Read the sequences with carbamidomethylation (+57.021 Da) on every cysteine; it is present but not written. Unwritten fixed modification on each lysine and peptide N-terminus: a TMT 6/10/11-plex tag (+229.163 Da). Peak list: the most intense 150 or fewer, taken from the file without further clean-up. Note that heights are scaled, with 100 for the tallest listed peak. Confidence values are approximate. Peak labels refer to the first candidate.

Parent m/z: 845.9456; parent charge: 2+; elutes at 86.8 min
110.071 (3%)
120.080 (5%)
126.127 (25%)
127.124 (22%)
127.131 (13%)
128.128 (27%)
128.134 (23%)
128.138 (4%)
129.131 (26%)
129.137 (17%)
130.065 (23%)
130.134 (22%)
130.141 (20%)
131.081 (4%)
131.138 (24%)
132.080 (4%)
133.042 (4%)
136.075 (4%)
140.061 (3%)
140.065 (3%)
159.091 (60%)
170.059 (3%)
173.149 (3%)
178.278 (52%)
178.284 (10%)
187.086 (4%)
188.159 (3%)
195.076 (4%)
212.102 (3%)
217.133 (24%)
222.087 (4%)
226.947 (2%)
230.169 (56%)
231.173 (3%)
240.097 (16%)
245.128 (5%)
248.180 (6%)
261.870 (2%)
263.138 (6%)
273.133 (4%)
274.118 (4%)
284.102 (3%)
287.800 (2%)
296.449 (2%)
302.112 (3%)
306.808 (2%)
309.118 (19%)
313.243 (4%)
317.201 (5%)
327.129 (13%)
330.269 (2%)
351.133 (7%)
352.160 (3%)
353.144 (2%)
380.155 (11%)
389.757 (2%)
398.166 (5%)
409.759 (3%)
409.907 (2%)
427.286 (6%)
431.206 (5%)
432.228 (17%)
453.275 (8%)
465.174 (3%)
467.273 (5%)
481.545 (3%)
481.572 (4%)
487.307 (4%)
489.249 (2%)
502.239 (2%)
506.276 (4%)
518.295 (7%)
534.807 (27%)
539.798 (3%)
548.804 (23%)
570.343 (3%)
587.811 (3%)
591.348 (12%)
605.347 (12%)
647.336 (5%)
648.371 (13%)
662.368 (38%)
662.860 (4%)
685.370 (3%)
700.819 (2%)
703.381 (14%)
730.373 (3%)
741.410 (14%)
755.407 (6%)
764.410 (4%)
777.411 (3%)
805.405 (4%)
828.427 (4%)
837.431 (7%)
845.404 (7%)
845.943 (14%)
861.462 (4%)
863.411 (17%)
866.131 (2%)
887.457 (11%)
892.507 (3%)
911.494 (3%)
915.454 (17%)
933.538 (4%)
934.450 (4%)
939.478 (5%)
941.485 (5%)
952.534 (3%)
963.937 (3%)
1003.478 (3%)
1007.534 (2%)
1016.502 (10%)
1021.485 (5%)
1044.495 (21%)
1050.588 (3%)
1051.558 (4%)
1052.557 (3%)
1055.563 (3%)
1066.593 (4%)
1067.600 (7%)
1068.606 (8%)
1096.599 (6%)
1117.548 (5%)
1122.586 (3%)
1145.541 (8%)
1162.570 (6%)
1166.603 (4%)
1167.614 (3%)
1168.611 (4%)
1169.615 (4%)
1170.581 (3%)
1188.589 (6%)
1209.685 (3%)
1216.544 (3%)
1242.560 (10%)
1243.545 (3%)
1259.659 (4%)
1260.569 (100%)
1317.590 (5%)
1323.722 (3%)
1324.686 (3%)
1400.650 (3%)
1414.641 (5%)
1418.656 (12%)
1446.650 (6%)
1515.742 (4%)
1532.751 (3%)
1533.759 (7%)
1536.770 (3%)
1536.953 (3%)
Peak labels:
* 126.127 = tag reporter
* 127.124 = tag reporter
* 127.131 = tag reporter
* 128.128 = tag reporter
* 128.134 = tag reporter
* 128.138 = tag reporter
* 129.131 = tag reporter
* 129.137 = tag reporter
* 130.134 = tag reporter
* 130.141 = tag reporter
* 131.138 = tag reporter
* 136.075 = imm Y
* 159.091 = imm W
* 230.169 = cleaved tag
* 231.173 = cleaved tag isotope
* 317.201 = b1+
* 432.228 = b2+
* 465.174 = y3-NH3+
* 467.273 = b5++
* 489.249 = b3+
* 539.798 = b6-H2O++
* 548.804 = b6++
* 605.347 = b7++
* 662.368 = b8++
* 755.407 = b9++
* 837.431 = p-NH3++
* 845.943 = p++
* 933.538 = b5+
* 1068.606 = a6+
* 1096.599 = b6+
* 1209.685 = b7+
* 1259.659 = y8+
* 1323.722 = b8+
Top candidate: SDGKSYLNWY
Conf.: secure
Modifications: only the fixed ones; Chemical formula: C73[13C]8H117N15[15N]2O22; Calculated monoisotopic mass: 1689.8768 Da; Share of listed intensity explained: 39%; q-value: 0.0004; Peptide ends: one end was not made by the enzyme; Stretches of unproven order: K4-S5

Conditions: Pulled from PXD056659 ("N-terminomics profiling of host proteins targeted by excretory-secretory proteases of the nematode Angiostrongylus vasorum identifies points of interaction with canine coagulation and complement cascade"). Species listed for the study: Canis lupus familiaris and Angiostrongylus vasorum. Recorded for this sample: material: plasma (citrate); health: healthy; tmt channels: Angiostrongylus vasorum ESP-treated and PBS control, 5 dogs each; extract: post-polymer N-terminal peptides (TAILS). The peptides result from digestion with trypsin. Spectra from Orbitrap Fusion Lumos, fragmentation method HCD.